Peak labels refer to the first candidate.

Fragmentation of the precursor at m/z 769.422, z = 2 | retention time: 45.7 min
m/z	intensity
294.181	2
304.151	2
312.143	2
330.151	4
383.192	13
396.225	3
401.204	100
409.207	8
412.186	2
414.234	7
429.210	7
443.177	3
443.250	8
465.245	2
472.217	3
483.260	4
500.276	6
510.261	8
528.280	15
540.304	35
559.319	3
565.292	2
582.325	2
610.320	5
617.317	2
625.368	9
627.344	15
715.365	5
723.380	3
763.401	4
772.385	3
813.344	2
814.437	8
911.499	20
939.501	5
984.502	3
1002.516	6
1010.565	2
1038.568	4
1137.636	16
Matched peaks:
304.15  y3
401.20  y4
500.28  y5
814.44  y8
911.50  y9
1010.57  y10
414.23  b4
528.28  b5
627.34  b6
1038.57  b10
1137.64  b11
383.19  y4-H2O
396.23  b4-H2O
510.26  b5-H2O
610.32  b6-NH3
429.21  internal VNTN
Interpretation: VVNTNVPRASVPDGL, probability 0.99
PTMs: none; Molecular formula: C66H112N20O22; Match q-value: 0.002; Protein: Macrophage migration inhibitory factor (Cadr_000028313, A0A5N4C8Q5); Order taken from the database: V1-T4, R8-S10, D13-L15

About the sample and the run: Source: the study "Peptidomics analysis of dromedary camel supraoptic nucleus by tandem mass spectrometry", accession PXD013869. The sample was taken from Camelus dromedarius. Seasonal peptidomics of the dromedary camel supraoptic nucleus, part of a study linking hypothalamo-neurohypophyseal system adaptation to summer dehydration. Tissue extracts from summer (n=3) and winter (n=4) animals were pooled by season, fractionated by HPLC, and peptide-containing fractions were characterized by LC-MS/MS for qualitative comparison. Experimental condition: run type: fraction series; material: supraoptic nucleus; setting: winter; extract: aqueous 2,5-dihydroxybenzoic acid extract, C18 HPLC fraction. The samples were not digested with a protease. These spectra were measured on impact HD.